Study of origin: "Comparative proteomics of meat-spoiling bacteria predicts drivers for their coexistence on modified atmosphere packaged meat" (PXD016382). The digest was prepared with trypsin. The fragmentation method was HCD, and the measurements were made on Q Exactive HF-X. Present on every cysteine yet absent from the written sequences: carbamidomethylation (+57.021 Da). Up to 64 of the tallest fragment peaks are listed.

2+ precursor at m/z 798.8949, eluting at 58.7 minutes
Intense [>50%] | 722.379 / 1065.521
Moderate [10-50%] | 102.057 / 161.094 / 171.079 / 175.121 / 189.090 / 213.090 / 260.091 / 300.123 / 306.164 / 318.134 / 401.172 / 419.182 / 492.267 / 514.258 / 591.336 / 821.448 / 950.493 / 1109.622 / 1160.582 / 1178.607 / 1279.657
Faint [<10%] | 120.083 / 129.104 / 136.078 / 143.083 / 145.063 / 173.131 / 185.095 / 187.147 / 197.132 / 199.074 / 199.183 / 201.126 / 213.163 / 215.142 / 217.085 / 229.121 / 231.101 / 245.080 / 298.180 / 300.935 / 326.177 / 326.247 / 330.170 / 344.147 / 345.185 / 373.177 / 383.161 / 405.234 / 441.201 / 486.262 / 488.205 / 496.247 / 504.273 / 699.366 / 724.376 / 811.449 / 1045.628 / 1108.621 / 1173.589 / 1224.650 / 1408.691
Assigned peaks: 175.12 [y1 +R], 306.16 [y2 +M], 405.23 [y3 +V], 492.27 [y4 +S], 591.34 [y5 +V], 722.38 [y6 +M], 821.45 [y7 +V], 950.49 [y8 +E], 1065.52 [y9 +D], 1178.61 [y10 +I], 1279.66 [y11 +T], 1408.69 [y12 +E], 189.09 [b2 +TS], 318.13 [b3 +E], 419.18 [b4 +T], 171.08 [b2-H2O], 300.12 [b3-H2O], 401.17 [b4-H2O], 514.26 [b5-H2O], 161.09 [a2], 187.15 [int. TI-CO], 197.13 [int. TI-H2O], 199.07 [int. SE-H2O], 201.13 [int. ID-CO], 213.09 [int. ET-H2O], 215.14 [int. TI], 217.09 [int. SE], 229.12 [int. ID], 231.10 [int. ET], 245.08 [int. DE], 330.17 [int. TID], 344.15 [int. DEV], 102.06 [imm E]
Matches:
1. TSETIDEVMVSVMR 99%
Modifications: none; Monoisotopic mass: 1595.7535 Da; Error: +13.6 ppm; Cleavages seen: 12 of 13; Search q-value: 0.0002; From protein: tRNA modification GTPase MnmE (mnmE, A0AAW9K8V3); Protein positions: 63-76; Species: Carnobacterium maltaromaticum; Order taken from the database: T1-S2
Probable second peptide in the scan: SGDIDPSLIAYLM(+15.99)GK/2 at m/z 798.42, with 145.06 [b2], 260.09 [b3], 373.18 [b4], 488.21 [b5], 811.45 [y7], 1108.62 [y10]